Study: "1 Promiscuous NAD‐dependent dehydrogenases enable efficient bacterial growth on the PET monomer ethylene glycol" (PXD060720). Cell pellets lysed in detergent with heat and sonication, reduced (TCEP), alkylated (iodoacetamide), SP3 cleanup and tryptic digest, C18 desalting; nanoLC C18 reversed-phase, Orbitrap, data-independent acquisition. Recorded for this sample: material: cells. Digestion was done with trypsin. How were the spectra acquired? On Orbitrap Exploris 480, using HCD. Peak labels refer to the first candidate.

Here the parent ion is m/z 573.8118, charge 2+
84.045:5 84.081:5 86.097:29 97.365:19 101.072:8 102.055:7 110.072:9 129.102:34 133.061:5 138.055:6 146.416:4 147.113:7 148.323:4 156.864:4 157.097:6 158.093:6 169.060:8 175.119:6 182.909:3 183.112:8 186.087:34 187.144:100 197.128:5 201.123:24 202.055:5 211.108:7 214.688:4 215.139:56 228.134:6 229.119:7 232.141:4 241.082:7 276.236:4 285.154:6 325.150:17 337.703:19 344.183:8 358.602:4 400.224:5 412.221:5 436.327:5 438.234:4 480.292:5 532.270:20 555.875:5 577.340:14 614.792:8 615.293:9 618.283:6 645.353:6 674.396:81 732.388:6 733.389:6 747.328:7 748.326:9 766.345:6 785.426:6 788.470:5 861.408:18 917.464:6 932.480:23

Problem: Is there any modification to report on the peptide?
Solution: Nope.

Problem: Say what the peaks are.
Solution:
immonium E-H2O: 84.05
immonium K-NH3: 84.08
immonium L/I: 86.10
immonium E: 102.06
immonium H: 110.07
y1-H2O: 129.10
y1: 147.11
a2: 187.14
b2-H2O: 197.13
b2: 215.14
y6^2: 337.70
b3: 344.18
y4: 480.29
y5: 577.34
y6: 674.40
y7-H2O: 785.43
y8: 932.48

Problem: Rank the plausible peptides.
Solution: TLEEPPPHVK, 99%

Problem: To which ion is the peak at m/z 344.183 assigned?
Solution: mz=344.183; ion=b3; description=the first 3 residues (TLE), charge 1+

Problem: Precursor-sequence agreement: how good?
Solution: The theoretical m/z is 573.8113, which gives an error of +0.8 ppm.